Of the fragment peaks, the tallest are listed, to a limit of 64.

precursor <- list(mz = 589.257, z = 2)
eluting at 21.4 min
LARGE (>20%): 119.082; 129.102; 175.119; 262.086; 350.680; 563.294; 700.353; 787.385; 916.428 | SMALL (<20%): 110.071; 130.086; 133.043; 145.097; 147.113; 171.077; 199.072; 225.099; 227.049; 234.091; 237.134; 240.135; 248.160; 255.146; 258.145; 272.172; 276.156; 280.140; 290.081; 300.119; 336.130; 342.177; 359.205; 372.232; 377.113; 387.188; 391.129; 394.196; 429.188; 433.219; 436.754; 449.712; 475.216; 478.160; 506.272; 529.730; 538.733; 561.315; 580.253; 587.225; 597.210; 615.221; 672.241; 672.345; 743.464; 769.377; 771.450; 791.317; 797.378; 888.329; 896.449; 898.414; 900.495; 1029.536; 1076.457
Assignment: TC[+57.0215]ESHGFSPR
Reliability: 99%
Elemental formula: C48H72N16O17S; Calculated monoisotopic mass: 1176.4982 Da; Share of listed intensity explained: 69%; Residues whose order the peaks leave open: none
Peak labels:
175.12 → y1
272.17 → y2
359.21 → y3
506.27 → y4
563.29 → y5
700.35 → y6
350.68 → y6++
787.39 → y7
394.20 → y7++
916.43 → y8
1076.46 → y9
538.73 → y9++
262.09 → b2
391.13 → b3
478.16 → b4
615.22 → b5
672.24 → b6
255.15 → y2-NH3
342.18 → y3-NH3
769.38 → y7-H2O
898.41 → y8-H2O
449.71 → y8-H2O++
529.73 → y9-H2O++
597.21 → b5-H2O
888.33 → b8-H2O
234.09 → a2
587.23 → a5
580.25 → precursor-H2O++
225.10 → internal-SH
290.08 → internal-C[+57.0215]E
377.11 → internal-C[+57.0215]ES
429.19 → internal-SHGF
110.07 → immonium H
133.04 → immonium C(cam)

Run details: Material from Homo sapiens was analysed. Conditions of this sample: clinical group: histologically normal; time: adult; material: frontal cortex; extract: basic reversed-phase peptide fractionation; method: basic reversed-phase fractionation, LTQ Orbitrap Elite; fraction: 17. Dissociation method: HCD.